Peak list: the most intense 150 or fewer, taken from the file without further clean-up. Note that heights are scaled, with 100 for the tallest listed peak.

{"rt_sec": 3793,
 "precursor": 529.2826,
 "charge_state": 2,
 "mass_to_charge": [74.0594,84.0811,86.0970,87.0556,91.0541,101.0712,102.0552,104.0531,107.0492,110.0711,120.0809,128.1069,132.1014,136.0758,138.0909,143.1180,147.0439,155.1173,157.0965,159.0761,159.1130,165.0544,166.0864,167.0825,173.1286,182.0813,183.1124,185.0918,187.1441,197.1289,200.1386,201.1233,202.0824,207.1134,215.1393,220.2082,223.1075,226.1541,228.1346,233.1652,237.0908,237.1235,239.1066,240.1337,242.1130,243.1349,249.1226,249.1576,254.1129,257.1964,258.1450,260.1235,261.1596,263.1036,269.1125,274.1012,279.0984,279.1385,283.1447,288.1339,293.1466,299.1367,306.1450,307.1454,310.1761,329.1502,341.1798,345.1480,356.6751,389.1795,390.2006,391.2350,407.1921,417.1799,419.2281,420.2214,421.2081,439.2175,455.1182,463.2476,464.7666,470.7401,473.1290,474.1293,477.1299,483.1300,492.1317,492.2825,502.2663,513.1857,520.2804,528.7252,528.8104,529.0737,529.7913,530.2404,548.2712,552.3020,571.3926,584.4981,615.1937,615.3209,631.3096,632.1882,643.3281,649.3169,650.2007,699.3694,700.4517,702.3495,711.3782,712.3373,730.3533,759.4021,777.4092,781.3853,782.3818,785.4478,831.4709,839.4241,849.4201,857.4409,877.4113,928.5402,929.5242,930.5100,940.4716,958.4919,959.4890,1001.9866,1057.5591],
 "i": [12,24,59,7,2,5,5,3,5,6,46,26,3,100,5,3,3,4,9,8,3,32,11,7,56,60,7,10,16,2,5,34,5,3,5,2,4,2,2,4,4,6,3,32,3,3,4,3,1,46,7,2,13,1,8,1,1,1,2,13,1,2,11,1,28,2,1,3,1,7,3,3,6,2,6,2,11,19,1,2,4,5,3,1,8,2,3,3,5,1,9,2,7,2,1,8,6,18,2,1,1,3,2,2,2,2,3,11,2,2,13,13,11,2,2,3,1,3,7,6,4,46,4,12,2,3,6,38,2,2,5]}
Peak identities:
182.0813	y1
310.1761	y2
439.2175	y3
552.3020	y4
699.3694	y5
857.4409	y7
958.4919	y8
201.1233	b2
258.1450	b3
293.1466	y2-NH3
421.2081	y3-H2O
839.4241	y7-H2O
420.2214	y7-H2O++
940.4716	y8-H2O
470.7401	y8-H2O++
183.1124	b2-H2O
240.1337	b3-H2O
341.1798	b4-H2O
173.1286	a2
520.2804	precursor-H2O++
1057.5591	precursor
159.0761	internal TG
215.1393	internal IE-CO
233.1652	internal FI-CO
242.1130	internal TGT-H2O
243.1349	internal IE
249.1226	internal TF
260.1235	internal TGT
261.1596	internal FI
288.1339	internal GTF-H2O
306.1450	internal GTF
390.2006	internal FIE
407.1921	internal TGTF
419.2281	internal GTFI
74.0594	T immonium
84.0811	K-NH3 immonium
86.0970	L/I immonium
102.0552	E immonium
120.0809	F immonium
136.0758	Y immonium
307.1454	internal GTF isotope
959.4890	y8 isotope
Leading candidate: VTGTFIEKY 0.99
Formula: C50H76N10O15
Calculated monoisotopic mass: 1056.5492 Da
Explained intensity: 62%
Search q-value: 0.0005

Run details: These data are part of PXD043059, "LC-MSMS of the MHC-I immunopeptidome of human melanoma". Origin (species): Homo sapiens. Sample conditions: extract: MHC class I immunoprecipitated peptides. The peptides under study were measured in the absence of a protease digestion step. The experiment used orbitrap as its mass spectrometer.